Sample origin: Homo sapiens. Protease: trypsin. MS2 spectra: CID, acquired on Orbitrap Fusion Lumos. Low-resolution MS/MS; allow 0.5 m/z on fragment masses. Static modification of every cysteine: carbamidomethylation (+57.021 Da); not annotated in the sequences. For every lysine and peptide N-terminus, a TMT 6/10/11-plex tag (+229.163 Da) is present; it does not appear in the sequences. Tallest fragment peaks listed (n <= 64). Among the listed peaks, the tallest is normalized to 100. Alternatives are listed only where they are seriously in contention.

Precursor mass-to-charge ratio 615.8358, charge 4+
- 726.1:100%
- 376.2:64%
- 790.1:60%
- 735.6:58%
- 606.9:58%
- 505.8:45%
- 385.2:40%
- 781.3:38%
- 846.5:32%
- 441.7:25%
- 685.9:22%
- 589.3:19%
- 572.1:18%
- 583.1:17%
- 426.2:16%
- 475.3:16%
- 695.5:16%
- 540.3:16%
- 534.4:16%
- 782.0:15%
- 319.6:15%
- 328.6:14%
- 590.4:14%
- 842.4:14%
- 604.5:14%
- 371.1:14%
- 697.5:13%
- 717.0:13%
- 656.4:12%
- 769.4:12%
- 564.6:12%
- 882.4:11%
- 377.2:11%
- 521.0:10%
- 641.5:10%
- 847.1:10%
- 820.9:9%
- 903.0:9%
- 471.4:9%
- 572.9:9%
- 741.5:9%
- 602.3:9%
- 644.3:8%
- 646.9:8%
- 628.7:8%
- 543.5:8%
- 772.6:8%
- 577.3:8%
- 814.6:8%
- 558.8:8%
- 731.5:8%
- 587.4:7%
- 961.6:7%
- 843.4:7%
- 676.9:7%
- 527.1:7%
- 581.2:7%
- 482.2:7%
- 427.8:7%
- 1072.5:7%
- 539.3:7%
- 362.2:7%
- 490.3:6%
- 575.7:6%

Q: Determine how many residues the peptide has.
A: A total of 21 residues.

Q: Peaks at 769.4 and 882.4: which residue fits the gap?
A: For a gap of 113.0, the match is leucine or isoleucine (L/I), with residue mass 113.1.

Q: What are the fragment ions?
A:
426.2,y4
539.3,y5
695.5,y7
842.4,y8
490.3,y9^2
646.9,y12^2
697.5,y13^2
726.1,y14^2
790.1,y15^2
527.1,y15^3
846.5,y16^2
482.2,b2
656.4,b4
328.6,b4^2
769.4,b5
385.2,b5^2
882.4,b6
441.7,b6^2
505.8,b7^2
676.9,b11^2
741.5,b12^2
641.5,b10^2 or b16^3
903.0,y17^2 or b15-18^2
843.4,y8 iso1

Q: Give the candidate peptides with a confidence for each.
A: DHSSLLQGTLAEHFGVLPGPR, 0.99

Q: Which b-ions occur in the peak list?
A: b2, b4, b5, b6, b7, b11 and b12.

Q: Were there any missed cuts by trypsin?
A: No missed sites.